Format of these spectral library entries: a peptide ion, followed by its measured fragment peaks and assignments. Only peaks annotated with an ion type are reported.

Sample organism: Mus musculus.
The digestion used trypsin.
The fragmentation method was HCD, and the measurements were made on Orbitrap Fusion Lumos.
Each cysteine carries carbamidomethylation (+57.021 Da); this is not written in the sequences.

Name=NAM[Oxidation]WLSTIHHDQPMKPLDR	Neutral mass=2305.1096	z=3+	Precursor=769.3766
- 158.094,49 [a2]
- 159.094,45 [immonium W]
- 175.121,100 [y1]
- 186.089,34 [b2]
- 269.128,29 [b3-CH4SO]
- 316.102,16 [b3-NH3]
- 326.176,20 [internal PLD]
- 333.128,69 [b3]
- 439.235,17 [internal STIH]
- 500.289,71 [y4]
- 618.821,19 [y10²⁺]
- 628.379,16 [y5]
- 687.353,26 [y11²⁺]
- 687.853,40 [y11²⁺ iso1]
- 837.929,19 [y14²⁺]
- 856.479,80 [y7]
- 967.506,33 [y8-NH3]
- 984.547,51 [y8]
- 1082.530,50 [y9-NH3]
- 1099.569,46 [y9]
- 1100.569,50 [y9 iso1]
- 1236.621,47 [y10]
- 1237.622,64 [y10 iso1]
- 1373.692,20 [y11]
- 1374.697,30 [y11 iso1]
END
Match probability: 99%

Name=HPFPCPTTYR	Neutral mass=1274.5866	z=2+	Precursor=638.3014
- 120.081,2 [immonium F]
- 133.043,2 [immonium C(cam)]
- 136.075,2 [immonium Y]
- 158.092,1 [y1-NH3]
- 175.119,9 [y1]
- 217.134,16 [internal PF-CO]
- 230.096,5 [internal PC-CO]
- 235.119,40 [b2]
- 245.129,6 [internal PF]
- 258.091,11 [internal PC]
- 321.157,2 [y2-NH3]
- 338.186,2 [y2]
- 364.178,57 [b3-H2O]
- 382.189,5 [b3]
- 399.187,3 [y6²⁺]
- 405.162,2 [internal FPC]
- 422.205,1 [y3-NH3]
- 439.232,1 [y3]
- 447.712,15 [y7²⁺]
- 521.245,4 [y8²⁺]
- 540.277,1 [y4]
- 569.773,2 [y9²⁺]
- 620.303,6 [y5-NH3]
- 629.296,44 [precursor-H2O²⁺]
- 780.342,2 [y6-NH3]
- 797.361,9 [y6]
- 876.401,2 [y7-H2O]
- 877.384,5 [y7-NH3]
- 894.412,100 [y7]
- 920.410,2 [b8-H2O]
- 1024.453,3 [y8-NH3]
- 1041.478,37 [y8]
- 1121.502,2 [y9-NH3]
- 1138.531,45 [y9]
END
Match probability: 99%

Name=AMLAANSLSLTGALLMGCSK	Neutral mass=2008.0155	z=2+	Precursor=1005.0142
- 129.102,20 [y1-H2O]
- 147.113,21 [y1]
- 175.089,25 [a2]
- 185.128,13 [internal LA]
- 203.085,51 [b2]
- 234.142,17 [y2]
- 316.168,61 [b3]
- 387.206,41 [b4]
- 394.177,28 [y3]
- 451.199,65 [y4]
- 582.241,53 [y5]
- 695.325,47 [y6]
- 808.409,43 [y7]
- 879.449,15 [y8]
- 918.459,22 [y9-H2O]
- 936.456,64 [y9]
- 1037.510,85 [y10]
- 1056.544,18 [b11-NH3]
- 1150.583,33 [y11]
- 1237.624,100 [y12]
- 1350.704,43 [y13]
- 1437.719,20 [y14]
- 1551.777,40 [y15]
- 1622.831,29 [y16]
END
Match probability: 99%